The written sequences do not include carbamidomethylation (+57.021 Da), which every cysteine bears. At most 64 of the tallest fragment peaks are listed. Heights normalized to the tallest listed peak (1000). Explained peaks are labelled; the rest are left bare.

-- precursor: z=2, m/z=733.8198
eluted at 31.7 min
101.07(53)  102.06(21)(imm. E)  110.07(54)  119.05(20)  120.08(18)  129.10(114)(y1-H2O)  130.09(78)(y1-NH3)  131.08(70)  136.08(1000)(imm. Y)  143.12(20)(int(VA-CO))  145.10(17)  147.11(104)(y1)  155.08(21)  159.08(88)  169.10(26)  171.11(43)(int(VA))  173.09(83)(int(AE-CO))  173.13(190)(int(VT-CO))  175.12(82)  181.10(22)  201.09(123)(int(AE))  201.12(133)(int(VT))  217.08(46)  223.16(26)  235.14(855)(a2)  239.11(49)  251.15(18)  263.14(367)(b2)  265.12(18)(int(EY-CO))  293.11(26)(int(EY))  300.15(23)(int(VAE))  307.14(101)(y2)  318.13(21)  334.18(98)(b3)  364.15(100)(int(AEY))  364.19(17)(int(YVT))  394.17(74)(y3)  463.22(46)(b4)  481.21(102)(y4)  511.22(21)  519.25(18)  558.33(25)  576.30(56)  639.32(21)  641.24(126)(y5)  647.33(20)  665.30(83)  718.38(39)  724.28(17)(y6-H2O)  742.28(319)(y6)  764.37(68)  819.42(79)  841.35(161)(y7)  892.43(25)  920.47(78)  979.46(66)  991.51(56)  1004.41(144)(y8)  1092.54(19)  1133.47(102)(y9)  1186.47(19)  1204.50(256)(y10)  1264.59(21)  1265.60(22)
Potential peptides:
1) YVAEYVTCSSCK 99%
Modifications: only the fixed ones | Calculated mass: 1465.6218 Da | Error: +2.2 ppm | Bonds covered: 10 of 11 | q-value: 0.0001 | Source protein: Translation initiation factor IF2/IF5 domain-containing protein (PANT1444_LOCUS20296, A0A7S0I400) | Organism: Phaeocystis antarctica | Neutral mass: 1465.625 Da
Probably co-isolated: SATDTATTAASNLDK, 2+, precursor 733.85. Ions: b2 159.08, y5 576.30, y6 647.33, y7 718.38, y8 819.42, y9 920.47, y10 991.51

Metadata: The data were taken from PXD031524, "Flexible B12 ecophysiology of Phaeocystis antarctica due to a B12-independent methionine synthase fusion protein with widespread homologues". The biological material was derived from Phaeocystis antarctica. Tryptic digests of culture proteins; trap and C18 reverse-phase nano-LC (140 min gradient) on a Q Exactive Orbitrap, data-dependent top-10 MS2, label-free. For digestion, trypsin was used. Measurements were performed with Q Exactive as the instrument.